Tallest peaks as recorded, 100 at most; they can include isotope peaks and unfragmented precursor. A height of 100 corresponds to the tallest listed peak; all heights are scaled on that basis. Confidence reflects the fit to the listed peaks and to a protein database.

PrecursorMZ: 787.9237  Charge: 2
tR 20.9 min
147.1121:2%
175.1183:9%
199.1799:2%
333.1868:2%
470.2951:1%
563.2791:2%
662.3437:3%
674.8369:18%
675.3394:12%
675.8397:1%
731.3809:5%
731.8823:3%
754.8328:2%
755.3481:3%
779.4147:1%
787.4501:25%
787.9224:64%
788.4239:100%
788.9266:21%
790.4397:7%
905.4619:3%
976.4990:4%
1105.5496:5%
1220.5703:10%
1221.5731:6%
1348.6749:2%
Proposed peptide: LLKDEADKVTEGTR (99%)
PTMs: none; Precursor error: +1.1 ppm; Intensity explained: 89%; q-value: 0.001; Observed mass: 1573.833 Da; Order not fixed by the main ion series: T10-E11, G12-T13
Explained peaks: 175.1183 = y_1, 199.1799 = a_2, 333.1868 = y_3, 470.2951 = b_4, 563.2791 = y_5, 662.3437 = y_6, 674.8369 = y_12²⁺, 675.3394 = y_12²⁺ M+1, 675.8397 = y_12²⁺ M+2, 731.3809 = y_13²⁺, 731.8823 = y_13²⁺ M+1, 787.9224 = prec²⁺, 788.4239 = prec²⁺ M+1, 788.9266 = prec²⁺ M+2, 790.4397 = y_7, 905.4619 = y_8, 976.4990 = y_9, 1105.5496 = y_10, 1220.5703 = y_11, 1221.5731 = y_11 M+1, 1348.6749 = y_12

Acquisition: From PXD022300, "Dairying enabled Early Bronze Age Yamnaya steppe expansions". Sample details: organism: Homo sapiens; material: dental calculus (ancient). The peptides result from digestion with trypsin. What were the spectra measured on? Q Exactive HF.